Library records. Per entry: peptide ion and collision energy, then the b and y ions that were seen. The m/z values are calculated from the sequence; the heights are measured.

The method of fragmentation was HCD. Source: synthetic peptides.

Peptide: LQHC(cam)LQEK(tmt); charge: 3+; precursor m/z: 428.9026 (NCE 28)
242.150 6 b2
270.123 4 b4++
326.665 5 b5++
376.276 87 y1
379.209 15 b3
390.695 3 b6++
505.318 100 y2
522.279 7 y6++
539.240 27 b4
633.377 27 y3
652.324 14 b5
746.461 6 y4
780.382 3 b6
906.492 7 y5

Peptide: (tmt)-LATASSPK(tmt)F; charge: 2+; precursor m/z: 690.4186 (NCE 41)
343.254 64 b1
414.291 48 b2
515.339 44 b3
523.344 9 y2
586.376 35 b4
607.879 7 b8++
620.397 100 y3
673.408 40 b5
707.429 29 y4
760.440 28 b6
794.461 22 y5
865.498 17 y6
966.546 15 y7
1037.583 23 y8

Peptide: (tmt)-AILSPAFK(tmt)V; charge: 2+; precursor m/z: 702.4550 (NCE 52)
301.207 100 b1
414.291 46 b2
475.344 7 y2
527.375 13 b3
614.407 7 b4
622.413 4 y3
790.502 3 y5

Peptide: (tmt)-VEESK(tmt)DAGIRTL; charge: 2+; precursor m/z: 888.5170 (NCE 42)
233.150 2 y2
329.239 22 b1
389.251 6 y3
458.281 19 b2
502.335 3 y4
573.824 18 b6++
587.324 13 b3
595.359 5 y9++
609.343 5 b7++
630.393 100 y6
637.853 12 b8++
659.880 2 y10++
674.356 5 b4
694.395 4 b9++
724.401 2 y11++
745.420 5 y7
772.446 4 b10++
822.970 3 b11++
1102.678 1 y8
1146.641 17 b6
1189.710 5 y9
1274.699 2 b8
1318.753 4 y10
1387.783 3 b9
1447.795 5 y11

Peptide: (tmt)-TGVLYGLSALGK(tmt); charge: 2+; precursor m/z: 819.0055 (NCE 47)
331.218 32 b1
376.276 19 y1
388.239 100 b2
433.297 34 y2
487.308 96 b3
546.381 14 y3
600.392 45 b4
617.418 9 y4
704.450 11 y5
763.455 16 b5
817.534 2 y6
820.477 21 b6
874.556 7 y7
933.561 6 b7
1020.593 7 b8
1037.619 3 y8
1091.630 1 b9

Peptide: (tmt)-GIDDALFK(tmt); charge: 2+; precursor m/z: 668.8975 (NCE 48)
287.192 55 b1
376.276 51 y1
400.276 23 b2
515.303 38 b3
523.344 22 y2
630.330 100 b4
636.428 7 y3
701.367 29 b5
707.465 9 y4
814.451 9 b6
822.492 3 y5
937.519 1 y6
961.519 2 b7

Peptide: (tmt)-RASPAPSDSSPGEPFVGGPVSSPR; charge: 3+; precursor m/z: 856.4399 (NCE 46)
175.119 23 y1
193.639 3 b1++
229.158 1 b2++
272.172 36 y2
272.674 7 b3++
321.200 4 b4++
356.719 20 b5++
359.204 12 y3
386.271 26 b1
405.245 11 b6++
428.238 3 y9++
446.236 18 y4
448.761 11 b7++
457.308 6 b2
506.275 100 b8++
544.340 13 b3
545.304 5 y5
549.791 19 b9++
550.298 6 y11++
593.307 9 b10++
641.393 9 b4
641.833 1 b11++
642.357 15 y6
670.344 5 b12++
699.378 18 y7
712.430 32 b5
734.865 3 b13++
735.373 2 y15++
756.400 80 y8
783.391 3 b14++
809.483 2 b6
836.402 1 y17++
855.468 43 y9
896.515 6 b7
1002.537 21 y10
1011.542 53 b8
1098.574 5 b9
1099.589 44 y11
1185.606 5 b10
1228.632 1 y12
1285.654 5 y13
1339.680 2 b12
1382.706 4 y14
1468.723 2 b13
1469.738 2 y15

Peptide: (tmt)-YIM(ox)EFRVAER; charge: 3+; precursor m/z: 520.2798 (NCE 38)
175.119 39 y1
304.162 3 y2
315.688 2 y5++
375.199 14 y3
389.222 100 y6++
393.234 20 b1
453.743 4 y7++
474.267 25 y4
506.318 25 b2
543.286 3 b6++
583.803 2 y9++
628.339 2 b8++
653.353 3 b3
692.860 3 b9++
782.396 4 b4
929.464 1 b5
1085.565 1 b6

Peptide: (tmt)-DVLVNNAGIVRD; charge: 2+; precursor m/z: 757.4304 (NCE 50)
290.146 9 y2
345.197 100 b1
389.214 3 y3
444.266 49 b2
502.298 1 y4
557.350 54 b3
559.320 3 y5
630.357 3 y6
656.418 19 b4
744.400 2 y7
770.461 11 b5
884.504 5 b6
955.541 2 b7
1012.562 2 b8
1169.664 2 y11

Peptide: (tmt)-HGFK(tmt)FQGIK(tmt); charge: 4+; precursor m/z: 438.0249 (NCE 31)
184.118 11 b1++
212.629 9 b2++
245.184 2 y2++
286.163 15 b3++
310.197 81 b4+++
359.220 15 b5+++
367.229 11 b1
376.276 100 y1
401.906 17 b6+++
420.913 17 b7+++
424.251 27 b2
464.792 100 b4++
489.360 16 y2
538.326 42 b5++
546.381 76 y3
571.319 8 b3
589.887 8 y6++
602.356 14 b6++
630.866 34 b7++
674.440 12 y4
821.508 3 y5